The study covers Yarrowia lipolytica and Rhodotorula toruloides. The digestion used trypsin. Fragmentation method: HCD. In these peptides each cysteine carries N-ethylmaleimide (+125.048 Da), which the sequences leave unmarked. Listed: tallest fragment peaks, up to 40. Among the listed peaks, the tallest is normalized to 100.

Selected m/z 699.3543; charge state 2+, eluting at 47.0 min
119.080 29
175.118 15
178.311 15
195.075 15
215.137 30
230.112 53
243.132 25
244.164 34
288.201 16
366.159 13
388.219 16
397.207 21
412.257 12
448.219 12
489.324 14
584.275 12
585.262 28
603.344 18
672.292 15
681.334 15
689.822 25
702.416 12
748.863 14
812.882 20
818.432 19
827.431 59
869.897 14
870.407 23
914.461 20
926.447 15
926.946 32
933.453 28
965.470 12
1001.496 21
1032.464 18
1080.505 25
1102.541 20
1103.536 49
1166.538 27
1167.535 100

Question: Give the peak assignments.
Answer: 175.118 -> y1, 288.201 -> y2, 397.207 -> b4, 827.431 -> y7, 914.461 -> y8, 1001.496 -> y9, 1102.541 -> y10

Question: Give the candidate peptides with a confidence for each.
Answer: (pyro)-QALTSSPQNAELR
Confidence in the match: very high

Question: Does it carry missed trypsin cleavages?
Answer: It has none.